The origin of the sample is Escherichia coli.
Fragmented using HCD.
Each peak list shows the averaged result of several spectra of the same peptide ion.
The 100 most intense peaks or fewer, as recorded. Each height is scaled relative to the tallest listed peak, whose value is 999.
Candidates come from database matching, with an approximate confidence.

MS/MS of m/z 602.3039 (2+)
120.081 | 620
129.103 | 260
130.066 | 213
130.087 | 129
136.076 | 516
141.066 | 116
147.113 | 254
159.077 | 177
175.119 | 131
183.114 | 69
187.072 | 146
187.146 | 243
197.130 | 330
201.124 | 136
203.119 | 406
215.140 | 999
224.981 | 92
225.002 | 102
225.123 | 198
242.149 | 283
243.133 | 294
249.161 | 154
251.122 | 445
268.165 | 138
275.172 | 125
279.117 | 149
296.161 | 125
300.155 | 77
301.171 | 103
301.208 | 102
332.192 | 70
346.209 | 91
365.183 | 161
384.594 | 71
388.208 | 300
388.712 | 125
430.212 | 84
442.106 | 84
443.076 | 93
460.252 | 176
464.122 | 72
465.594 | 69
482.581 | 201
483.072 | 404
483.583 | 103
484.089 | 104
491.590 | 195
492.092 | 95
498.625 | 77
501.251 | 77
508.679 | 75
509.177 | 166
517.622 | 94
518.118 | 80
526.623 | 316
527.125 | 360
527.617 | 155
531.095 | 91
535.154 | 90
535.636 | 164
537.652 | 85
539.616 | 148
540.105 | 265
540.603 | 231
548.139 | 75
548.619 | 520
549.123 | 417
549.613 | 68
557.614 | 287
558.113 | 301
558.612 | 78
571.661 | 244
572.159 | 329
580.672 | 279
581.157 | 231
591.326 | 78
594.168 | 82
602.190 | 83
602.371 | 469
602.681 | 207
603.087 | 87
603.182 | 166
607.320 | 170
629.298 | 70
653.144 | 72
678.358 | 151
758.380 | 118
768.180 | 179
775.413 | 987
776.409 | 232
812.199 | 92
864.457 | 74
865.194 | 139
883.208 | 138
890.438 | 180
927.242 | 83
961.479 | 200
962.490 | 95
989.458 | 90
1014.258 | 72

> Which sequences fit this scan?
ELADPAFNAQK - 99%

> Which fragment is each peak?
immonium F (120.08), y1-H2O (129.10), y1-NH3 (130.09), y1 (147.11), a2 (215.14), b2-H2O (225.12), b2 (243.13), y2 (275.17), b3-H2O (296.16), internal LAD (300.16), y3 (346.21), y7++ (388.21), y7++ M+1 (388.71), internal PAFN (430.21), y4 (460.25), internal PAFNA (501.25), y5 (607.32), internal PAFNAQ (629.30), y6 (678.36), y7-NH3 (758.38), y7 (775.41), y7 M+1 (776.41), y8 (890.44), y9 (961.48), y9 M+1 (962.49)